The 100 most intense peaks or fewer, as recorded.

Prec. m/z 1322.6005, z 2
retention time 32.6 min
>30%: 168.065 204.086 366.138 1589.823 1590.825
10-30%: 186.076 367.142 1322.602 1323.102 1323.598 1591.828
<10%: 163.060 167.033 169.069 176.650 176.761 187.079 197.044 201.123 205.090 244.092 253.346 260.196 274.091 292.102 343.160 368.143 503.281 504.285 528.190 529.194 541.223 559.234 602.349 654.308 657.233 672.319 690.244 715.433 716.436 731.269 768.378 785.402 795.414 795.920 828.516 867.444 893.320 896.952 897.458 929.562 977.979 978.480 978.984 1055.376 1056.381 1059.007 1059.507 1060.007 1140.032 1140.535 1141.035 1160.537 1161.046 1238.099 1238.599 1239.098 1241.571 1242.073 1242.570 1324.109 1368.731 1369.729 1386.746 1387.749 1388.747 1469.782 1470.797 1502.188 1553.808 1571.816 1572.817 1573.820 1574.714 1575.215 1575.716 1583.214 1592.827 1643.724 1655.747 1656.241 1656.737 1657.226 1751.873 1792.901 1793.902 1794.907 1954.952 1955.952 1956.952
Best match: EVNDTLLVNELK with an N-glycan of about 1257 Da, composition not settled
Conf.: fairly confident
Peak identities: 168.07 ox HexNAc-2H2O | 169.07 ox HexNAc-2H2O iso1 | 186.08 ox HexNAc-H2O | 187.08 ox HexNAc-H2O iso1 | 201.12 a2 | 204.09 ox HexNAc | 205.09 ox HexNAc iso1 | 244.09 int(NE) | 260.20 y2 | 343.16 b3 | 366.14 ox HexHexNAc | 367.14 ox HexHexNAc iso1 | 368.14 ox HexHexNAc iso2 | 503.28 y4 | 504.29 y4 iso1 | 528.19 ox Hex2HexNAc | 529.19 ox Hex2HexNAc iso1 | 541.22 b5-18 | 559.23 b5 | 602.35 y5 | 654.31 b6-18 | 672.32 b6 | 715.43 y6 | 716.44 y6 iso1 | 768.38 b7-17 | 785.40 b7 | 795.41 Y1(2+) | 795.92 Y1(2+) iso1 | 828.52 y7 | 867.44 b8-17 | 896.95 Y2(2+) | 897.46 Y2(2+) iso1 | 929.56 y8 | 977.98 Y3(2+) | 978.48 Y3(2+) iso1 | 978.98 Y3(2+) iso2 | 1059.01 Y4(2+) | 1059.51 Y4(2+) iso1 | 1060.01 Y4(2+) iso2 | 1140.03 Y5(2+) | 1140.54 Y5(2+) iso1 | 1141.04 Y5(2+) iso2 | 1322.60 precursor(2+) | 1323.10 precursor(2+) iso1 | 1323.60 precursor(2+) iso2 | 1324.11 precursor(2+) iso3 | 1386.75 Y0 | 1387.75 Y0 iso1 | 1388.75 Y0 iso2 | 1589.82 Y1 | 1590.83 Y1 iso1 | 1591.83 Y1 iso2 | 1592.83 Y1 iso3 | 1792.90 Y2 | 1793.90 Y2 iso1 | 1794.91 Y2 iso2 | 1954.95 Y3 | 1955.95 Y3 iso1 | 1956.95 Y3 iso2

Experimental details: Proteins were cut into peptides with trypsin. Peptides were fragmented with HCD.